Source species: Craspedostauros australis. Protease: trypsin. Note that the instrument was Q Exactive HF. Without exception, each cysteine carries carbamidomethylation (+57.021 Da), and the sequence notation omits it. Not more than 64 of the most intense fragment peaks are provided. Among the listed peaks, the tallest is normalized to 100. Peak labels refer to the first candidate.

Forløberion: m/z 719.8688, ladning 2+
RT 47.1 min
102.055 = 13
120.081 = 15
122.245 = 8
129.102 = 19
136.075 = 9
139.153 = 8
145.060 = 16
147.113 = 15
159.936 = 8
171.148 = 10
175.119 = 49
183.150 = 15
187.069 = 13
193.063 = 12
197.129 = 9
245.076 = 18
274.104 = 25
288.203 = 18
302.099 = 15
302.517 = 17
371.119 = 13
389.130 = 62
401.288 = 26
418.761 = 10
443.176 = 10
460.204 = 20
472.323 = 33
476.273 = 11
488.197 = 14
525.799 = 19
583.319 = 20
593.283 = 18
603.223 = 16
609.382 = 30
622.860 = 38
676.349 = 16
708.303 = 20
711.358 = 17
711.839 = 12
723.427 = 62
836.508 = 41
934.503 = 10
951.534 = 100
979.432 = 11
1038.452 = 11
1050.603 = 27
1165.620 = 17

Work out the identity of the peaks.
175.119 y1+ +R | 288.203 y2+ +I | 401.288 y3+ +L | 472.323 y4+ +A | 609.382 y5+ +H | 723.427 y6+ +N | 836.508 y7+ +I | 418.761 y7++ | 951.534 y8+ +D | 476.273 y8++ | 1050.603 y9+ +V | 525.799 y9++ | 1165.620 y10+ +D | 583.319 y10++ | 676.349 y12++ +GE | 145.060 b2+ +SG | 274.104 b3+ +E | 389.130 b4+ +D | 488.197 b5+ +V | 603.223 b6+ +D | 1038.452 b10+ | 934.503 y8-NH3+ | 371.119 b4-H2O+ | 460.204 a5+ | 711.358 p-NH3++ | 187.069 internal GE | 245.076 internal ED | 302.099 internal GED | 102.055 Imm-E

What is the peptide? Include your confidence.
SGEDVDINHALIR - confident

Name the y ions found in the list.
y1, y2, y3, y4, y5, y6, y7, y8, y9, y10 and y12.

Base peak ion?
m/z 951.534 is labelled y8+, which refers to the last 8 residues (DINHALIR), charge 1+.

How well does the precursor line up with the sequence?
Using the theoretical m/z of 719.8679, one obtains an error of +1.3 ppm.

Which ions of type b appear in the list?
b2, b3, b4, b5, b6 and b10.